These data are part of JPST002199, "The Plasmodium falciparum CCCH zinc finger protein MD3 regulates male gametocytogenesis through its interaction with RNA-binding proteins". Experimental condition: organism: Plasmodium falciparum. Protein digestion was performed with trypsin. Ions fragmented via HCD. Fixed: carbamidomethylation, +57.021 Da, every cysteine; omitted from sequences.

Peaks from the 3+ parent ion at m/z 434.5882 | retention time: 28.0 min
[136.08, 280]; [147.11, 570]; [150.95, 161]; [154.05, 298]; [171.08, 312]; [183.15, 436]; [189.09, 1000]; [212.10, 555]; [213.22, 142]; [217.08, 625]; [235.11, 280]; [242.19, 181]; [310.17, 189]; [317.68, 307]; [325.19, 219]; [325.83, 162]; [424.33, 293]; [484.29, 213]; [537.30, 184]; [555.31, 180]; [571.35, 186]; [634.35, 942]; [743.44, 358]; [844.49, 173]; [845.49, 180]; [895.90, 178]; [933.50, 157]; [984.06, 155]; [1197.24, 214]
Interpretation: SELKPIPNLYK (very strong, 99%)
Modifications: none; Calculated mass: 1300.7391 Da; Intensity explained: 57%; Bond coverage: 7 of 10; Observed mass: 1300.743 Da
Identified fragments: 136.08 Imm-Y; 147.11 y1; 189.09 a2; 212.10 internal PN; 217.08 b2; 310.17 y2; 317.68 y5(2+); 325.19 internal IPN; 537.30 y4; 555.31 b5; 634.35 y5; 844.49 y7